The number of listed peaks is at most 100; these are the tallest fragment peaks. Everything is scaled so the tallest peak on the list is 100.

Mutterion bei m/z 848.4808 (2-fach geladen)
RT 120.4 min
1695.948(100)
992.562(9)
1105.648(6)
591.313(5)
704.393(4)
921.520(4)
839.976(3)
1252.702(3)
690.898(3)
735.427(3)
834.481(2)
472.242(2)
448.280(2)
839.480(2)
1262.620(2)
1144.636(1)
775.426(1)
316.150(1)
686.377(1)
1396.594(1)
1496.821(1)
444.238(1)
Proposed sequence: SLDKFLASVSTVLTSK
Match probability: 99%
Molecular formula: C76H130N18O25
Calculated monoisotopic mass: 1694.9455 Da
Explained intensity: 95%
Cleavages seen: 8 of 15
From protein: Hemoglobin subunit alpha (HBA1, P69905)
Species: Homo sapiens
Observed mass: 1694.947 Da
Specificity: one end was not made by the enzyme
Residues the ladder does not order: S1-D3, S10-V12, L13-K16
Ions assigned:
448.280  y4
735.427  y7
834.481  y8
921.520  y9
992.562  y10
1105.648  y11
1252.702  y12
690.898  y13++
316.150  b3
444.238  b4
591.313  b5
704.393  b6
775.426  b7
686.377  b6-H2O
839.480  precursor-H2O++
839.976  precursor-NH3++
1695.948  precursor

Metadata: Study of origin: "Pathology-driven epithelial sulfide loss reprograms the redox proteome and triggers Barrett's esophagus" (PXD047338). Sample organism: Homo sapiens. The sample: material: esophageal biopsy. Digestion protease: trypsin. Which instrument? timsTOF Pro 2.